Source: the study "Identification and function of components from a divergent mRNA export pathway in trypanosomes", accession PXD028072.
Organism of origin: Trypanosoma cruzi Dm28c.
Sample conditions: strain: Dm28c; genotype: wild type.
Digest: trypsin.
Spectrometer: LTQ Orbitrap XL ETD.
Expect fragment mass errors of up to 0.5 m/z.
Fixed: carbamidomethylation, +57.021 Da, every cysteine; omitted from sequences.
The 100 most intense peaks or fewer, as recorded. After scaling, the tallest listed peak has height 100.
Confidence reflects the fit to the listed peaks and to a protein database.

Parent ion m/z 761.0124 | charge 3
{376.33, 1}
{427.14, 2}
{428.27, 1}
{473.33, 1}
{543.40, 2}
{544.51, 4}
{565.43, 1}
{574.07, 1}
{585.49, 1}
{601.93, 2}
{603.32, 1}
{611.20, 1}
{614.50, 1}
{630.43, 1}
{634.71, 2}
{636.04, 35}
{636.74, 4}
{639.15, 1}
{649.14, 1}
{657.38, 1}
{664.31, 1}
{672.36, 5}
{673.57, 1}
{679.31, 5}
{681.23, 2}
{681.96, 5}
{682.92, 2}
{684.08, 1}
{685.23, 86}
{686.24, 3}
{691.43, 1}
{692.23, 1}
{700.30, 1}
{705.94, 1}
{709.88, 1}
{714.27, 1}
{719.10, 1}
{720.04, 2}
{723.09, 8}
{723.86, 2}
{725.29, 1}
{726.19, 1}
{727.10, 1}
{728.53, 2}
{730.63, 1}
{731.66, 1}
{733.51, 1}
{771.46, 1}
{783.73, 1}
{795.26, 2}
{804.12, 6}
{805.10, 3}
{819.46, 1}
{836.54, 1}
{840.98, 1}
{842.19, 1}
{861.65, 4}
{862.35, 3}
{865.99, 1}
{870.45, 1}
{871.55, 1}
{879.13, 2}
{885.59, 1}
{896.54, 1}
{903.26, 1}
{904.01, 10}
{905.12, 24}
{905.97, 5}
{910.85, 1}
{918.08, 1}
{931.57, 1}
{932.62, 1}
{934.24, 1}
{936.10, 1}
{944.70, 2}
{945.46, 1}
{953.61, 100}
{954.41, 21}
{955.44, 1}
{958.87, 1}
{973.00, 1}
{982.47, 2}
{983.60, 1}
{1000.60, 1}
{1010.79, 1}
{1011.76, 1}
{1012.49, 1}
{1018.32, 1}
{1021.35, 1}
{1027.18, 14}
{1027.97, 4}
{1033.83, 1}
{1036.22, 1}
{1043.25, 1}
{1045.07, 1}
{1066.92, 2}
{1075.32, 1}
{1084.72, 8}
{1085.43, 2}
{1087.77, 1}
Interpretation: LDFPSDEDCDRCVEALLAR
Certainty: 99%
Elemental formula: C94H149N27O35S2; Calculated mass: 2280.0151 Da; Precursor error: +0.1 ppm; Explained intensity: 64%; Bonds covered: 8 of 18; From protein: Flagellar attachment zone protein 1 conserved domain-containing protein (TCDM_05004, V5AZQ0); Location: 138-156; Measured neutral mass: 2280.015 Da; Order taken from the database: P4-S5, D6-D8, C9-D10, R11-V13, A15-R19
Fragment matches: 543.40 y5, 672.36 y6, 544.51 y9 2+, 681.96 y11 2+, 861.65 y14 2+, 953.61 y16 2+, 636.04 y16 3+, 1027.18 y17 2+, 685.23 y17 3+, 1084.72 y18 2+, 905.12 y15 2+ or b15 2+